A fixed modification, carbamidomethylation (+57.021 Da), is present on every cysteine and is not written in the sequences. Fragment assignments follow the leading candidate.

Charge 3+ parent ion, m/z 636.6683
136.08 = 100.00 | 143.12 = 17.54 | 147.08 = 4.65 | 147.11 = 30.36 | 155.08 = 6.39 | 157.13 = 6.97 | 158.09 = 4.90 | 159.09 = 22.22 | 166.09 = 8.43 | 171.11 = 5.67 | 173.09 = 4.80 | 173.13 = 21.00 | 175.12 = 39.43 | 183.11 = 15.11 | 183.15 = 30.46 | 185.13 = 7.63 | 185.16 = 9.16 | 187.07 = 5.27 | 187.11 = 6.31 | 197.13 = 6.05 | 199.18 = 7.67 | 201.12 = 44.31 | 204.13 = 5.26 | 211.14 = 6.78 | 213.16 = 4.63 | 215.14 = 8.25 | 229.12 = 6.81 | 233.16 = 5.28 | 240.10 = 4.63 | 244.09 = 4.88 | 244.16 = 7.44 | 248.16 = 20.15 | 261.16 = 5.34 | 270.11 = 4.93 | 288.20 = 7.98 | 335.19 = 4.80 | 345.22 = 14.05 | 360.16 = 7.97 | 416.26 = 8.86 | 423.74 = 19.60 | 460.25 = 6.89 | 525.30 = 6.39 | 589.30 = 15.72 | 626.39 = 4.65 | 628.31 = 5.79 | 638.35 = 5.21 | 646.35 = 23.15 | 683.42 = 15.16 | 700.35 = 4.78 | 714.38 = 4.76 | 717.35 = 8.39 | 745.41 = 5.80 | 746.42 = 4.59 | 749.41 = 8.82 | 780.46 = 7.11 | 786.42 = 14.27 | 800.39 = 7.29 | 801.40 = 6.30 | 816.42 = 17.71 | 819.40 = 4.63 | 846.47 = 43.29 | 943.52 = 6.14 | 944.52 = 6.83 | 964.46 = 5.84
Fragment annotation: 147.11 = y1; 335.19 = y3; 749.41 = y7; 846.47 = y8; 423.74 = y8^2; 229.12 = b2; 800.39 = b6; 201.12 = a2; 136.08 = immonium Y; 159.09 = immonium W
Candidate peptides:
1. DIQKWEYVPLGPFTSK - probable
Mods: none; Molecular formula: C91H134N20O25; Monoisotopic mass: 1906.9829 Da; Error: +0.1 ppm; From protein: Fumarylacetoacetase (PTTT1_LOCUS37164, A0A8J9SBI1); Residues: 243-258; Protein's organism: Phaeodactylum tricornutum

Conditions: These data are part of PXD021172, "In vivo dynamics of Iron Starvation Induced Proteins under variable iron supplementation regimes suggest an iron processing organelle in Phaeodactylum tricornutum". Source species: Phaeodactylum tricornutum. The sample: material: cells. Digestion was done with trypsin. Instrument | Q Exactive Plus.